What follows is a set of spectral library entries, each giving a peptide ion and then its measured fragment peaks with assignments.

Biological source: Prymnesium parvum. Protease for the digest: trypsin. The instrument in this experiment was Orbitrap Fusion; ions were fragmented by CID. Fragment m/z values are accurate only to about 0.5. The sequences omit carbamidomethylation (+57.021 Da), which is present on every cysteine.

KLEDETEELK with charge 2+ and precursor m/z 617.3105
(175.1,884)
(176.2,572)
(201.1,552)
(225.2,1024) <b2-NH3>
(231.0,715)
(242.2,1577) <b2>
(243.1,1449)
(258.0,739)
(260.2,6064) <y2>
(261.2,1006)
(285.3,548)
(303.3,790)
(306.1,704)
(307.1,1063)
(314.2,772)
(325.3,588)
(328.2,862)
(353.2,2069) <b3-H2O>
(355.2,791)
(371.2,2040) <b3>
(372.2,669)
(375.2,2324)
(389.3,1007) <y3>
(398.1,723)
(403.2,701)
(415.2,1411)
(417.2,626)
(443.1,929)
(443.4,769)
(468.1,663)
(471.2,1190)
(473.1,673)
(475.3,1022)
(482.4,853)
(486.3,5322) <b4>
(504.2,709)
(515.4,856)
(517.1,574)
(518.3,840) <y4>
(520.6,573)
(524.3,1081)
(526.2,542)
(534.3,554)
(553.3,1320) <y9^2+>
(557.5,844)
(563.8,948)
(569.6,676)
(573.3,2166)
(578.2,618)
(581.2,789)
(582.2,1091)
(584.4,826)
(587.6,658)
(596.6,729)
(597.0,1414)
(597.5,569)
(598.3,903) <b5-NH3>
(599.4,8145)
(600.4,5957)
(601.0,938)
(605.4,554)
(605.9,1350)
(608.2,3379)
(608.7,10000) <parent-H2O^2+>
(609.3,5703)
(610.1,621)
(611.2,1346)
(611.7,4233)
(633.3,2229)
(668.7,793)
(676.7,3494)
(677.4,1484)
(717.4,662)
(718.3,557)
(733.3,938)
(741.3,1453)
(747.7,746)
(748.4,7666) <y6>
(749.3,1038) <y6 iso1>
(797.9,611)
(824.6,1530)
(845.3,1146)
(845.6,1044)
(846.5,1278)
(863.4,2783) <y7>
(864.4,2285)
(957.4,621) <b8-NH3>
(974.4,9229) <b8>
(975.4,3433) <b8 iso1>
(992.4,7480) <y8>
(992.8,618)
(993.4,3286)
(1069.5,577) <b9-H2O>
(1087.5,3433) <b9>
(1088.6,1686) <b9 iso1>
(1105.1,1226)
(1105.6,9434) <y9>
(1106.1,1283)
(1106.5,3633)
(1106.8,897)
P(correct): 99%

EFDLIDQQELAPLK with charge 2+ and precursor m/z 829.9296
(357.3,10000) <y3>
(358.3,812) <y3 iso1>
(359.2,836)
(374.2,880) <b3-H2O>
(377.2,889)
(392.1,717) <b3>
(410.1,652)
(425.2,770)
(428.3,5742) <y4>
(429.3,1488) <y4 iso1>
(477.2,1033) <a4>
(487.3,1754) <b4-H2O>
(496.3,728)
(505.2,1378) <b4>
(533.2,867)
(545.3,640)
(553.4,933)
(573.1,746)
(589.4,726)
(590.2,707)
(596.4,676)
(600.3,1456) <b5-H2O>
(601.0,625)
(618.3,2065) <b5>
(619.3,1277)
(622.9,688)
(624.3,1770)
(634.4,735) <y11^2+>
(638.1,618)
(663.3,1914)
(666.4,986)
(670.6,1559) <y6>
(690.8,1248)
(691.4,646)
(692.0,668)
(705.0,688)
(711.2,884)
(723.6,1071)
(725.1,862)
(730.4,676)
(733.8,795)
(735.4,1412)
(737.3,808)
(744.3,684)
(753.3,673)
(766.0,654)
(772.9,636)
(782.0,611)
(790.3,732)
(795.5,731)
(798.5,1898) <y7>
(801.6,612)
(808.4,1304)
(809.8,908)
(811.8,786)
(812.2,2363)
(812.7,759)
(813.5,751)
(818.5,2257)
(819.4,713)
(820.7,1417)
(821.4,950)
(849.3,1050)
(862.5,705)
(922.4,637)
(926.6,1532) <y8>
(940.5,1062)
(969.3,828)
(973.1,814)
(994.7,606)
(997.1,3350)
(997.6,2452)
(1001.1,621)
(1022.5,953)
(1037.4,623)
(1041.6,9297) <y9>
(1042.6,4578) <y9 iso1>
(1049.4,739)
(1057.1,5728)
(1084.6,701)
(1100.5,1785) <b9-H2O>
(1115.3,726)
(1139.7,665)
(1140.1,1243)
(1154.7,2378) <y10>
(1155.0,862)
(1155.7,1245)
(1157.0,648)
(1189.6,1399)
(1213.7,1180)
(1221.6,743)
(1231.6,2422) <b10>
(1232.6,2559)
(1284.6,2473) <b11-H2O>
(1285.7,1597) <b11-H2O iso1>
(1302.6,6929) <b11>
(1303.6,2688) <b11 iso1>
(1382.7,970) <b12-NH3 or y12>
(1512.7,1565) <b13>
(1513.6,920) <b13 iso1>
P(correct): 99%

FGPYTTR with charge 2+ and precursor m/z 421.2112
(120.1,342)
(129.1,108)
(130.1,177)
(147.1,370)
(177.1,332) <a2>
(187.2,140)
(199.2,109)
(205.1,852) <b2>
(215.1,125)
(227.2,116)
(232.1,148)
(233.2,162)
(234.0,107)
(276.2,271) <y2>
(310.2,271) <y5-H2O^2+>
(319.2,10000) <y5^2+>
(319.7,388)
(347.7,370) <y6^2+>
(364.2,103)
(377.2,642) <y3>
(385.1,165)
(403.3,405)
(409.0,130)
(412.3,930) <parent-H2O^2+>
(414.8,136)
(437.2,251) <a4>
(465.2,121) <b4>
(540.3,483) <y4>
(607.4,290)
(608.3,186)
(609.4,309)
(615.3,241)
(637.3,1942) <y5>
(638.0,125)
(694.4,781) <y6>
P(correct): 99%

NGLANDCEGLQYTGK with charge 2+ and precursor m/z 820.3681
(243.1,1027)
(285.0,2070) <b3>
(285.4,1521)
(304.2,2168)
(305.2,2725) <y3>
(356.1,1523) <b4>
(438.2,966)
(468.3,8623) <y4>
(470.1,1407)
(476.1,1202)
(525.3,1232)
(551.1,1239)
(565.4,999)
(568.2,1665) <b6-NH3>
(578.5,1765)
(579.2,1190)
(585.4,1053) <b6>
(590.4,1203)
(596.3,5020) <y5>
(608.4,962)
(632.2,1316)
(634.5,2166)
(635.2,1520)
(643.0,1798) <y11^2+>
(649.3,1632)
(656.0,1088)
(659.4,1157)
(669.8,1473)
(711.7,1174)
(713.8,2115)
(718.7,1331)
(723.9,2081)
(724.2,952)
(724.7,1015)
(726.3,1898)
(734.8,1598)
(742.7,2546)
(743.8,2598)
(744.3,3853)
(747.3,2151)
(747.7,1349)
(749.3,1233)
(756.3,1089)
(758.4,1416)
(763.3,1195)
(766.5,5933) <y7>
(769.6,2095)
(770.3,1560)
(771.9,1826)
(772.3,1184)
(777.1,973)
(784.4,1097)
(787.4,1698)
(788.7,3955)
(791.5,1235)
(794.9,1031)
(798.0,1433)
(802.3,2856)
(802.8,1948)
(803.4,1670)
(803.8,1080)
(808.2,1661)
(810.9,3074)
(811.3,5864) <parent-H2O^2+>
(833.7,1235)
(869.9,2397)
(874.5,1322)
(895.4,1807) <y8>
(914.4,1388) <b9-NH3>
(971.5,2075)
(972.6,1925)
(990.3,982)
(1003.4,2900)
(1004.0,1614)
(1004.4,6519)
(1004.8,1025)
(1005.4,3879)
(1006.4,1340)
(1044.7,1741)
(1055.6,4031) <y9>
(1057.1,1272)
(1079.5,1138)
(1107.3,948)
(1108.6,1156)
(1126.2,1238)
(1126.8,1501)
(1134.4,1039)
(1137.5,1145)
(1170.2,1504)
(1172.5,1775) <b11>
(1284.2,1276)
(1284.6,9858) <y11>
(1297.5,1332)
(1318.4,1057)
(1335.5,3708) <b12>
(1337.7,1088)
(1355.6,10000) <y12>
(1418.6,1057) <b13-H2O>
(1436.4,1127)
(1493.5,943)
P(correct): 99%

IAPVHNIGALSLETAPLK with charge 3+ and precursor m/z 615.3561
(185.2,1255) <b2>
(200.2,793)
(228.2,959)
(274.2,1077)
(275.1,637)
(341.3,1149)
(357.2,3672) <y3>
(359.1,746)
(361.1,639)
(385.2,918)
(386.2,995)
(387.1,869)
(388.3,1334)
(403.1,1025)
(410.2,710) <y4-H2O>
(417.2,892)
(428.3,4810) <y4>
(429.6,941)
(431.2,768)
(458.3,817)
(460.3,759)
(469.3,894)
(476.1,710)
(479.7,659)
(488.4,1548)
(493.8,1865) <b10^2+>
(501.6,733)
(502.0,668)
(508.7,947)
(513.5,636)
(514.1,648)
(514.8,1649)
(515.2,772)
(516.2,1019)
(521.4,934)
(521.8,709)
(528.2,1757)
(529.3,3384) <y5>
(530.3,1221) <y5 iso1>
(537.3,2144) <b11^2+>
(542.4,721)
(543.2,805)
(544.4,825)
(547.9,713)
(554.0,1383)
(574.4,870)
(579.3,817)
(580.3,10000)
(580.9,1255)
(584.3,1528)
(584.8,1399)
(589.1,1158)
(593.6,894)
(593.9,1204) <b12^2+>
(595.7,656)
(597.4,2111)
(601.4,1884)
(603.3,1084)
(603.6,923)
(605.7,4021)
(606.2,8120)
(606.8,1271)
(607.3,1160)
(609.2,1761)
(629.1,905)
(640.4,930)
(641.5,865)
(646.3,1096)
(647.3,877)
(649.3,1342)
(658.4,7949) <y6>
(699.8,776)
(709.0,4128) <b14^2+>
(714.5,868)
(729.1,782)
(735.3,1296)
(742.5,1133)
(744.4,2732) <b15^2+>
(745.4,689)
(759.5,814)
(771.4,2267) <y7>
(772.5,1079) <y7 iso1>
(774.5,1364) <a8>
(802.5,866) <b8>
(805.5,1559)
(815.5,1022)
(816.5,1309)
(830.4,4807) <y16^2+>
(843.5,1631)
(849.6,1487) <b17^2+>
(858.5,3013) <y8>
(866.1,782) <y17^2+>
(873.4,1354) <b9>
(886.5,1122)
(888.4,898)
(986.6,812) <b10>
(1002.5,3491)
(1016.6,942)
(1029.5,1654)
(1055.7,1377)
P(correct): 99%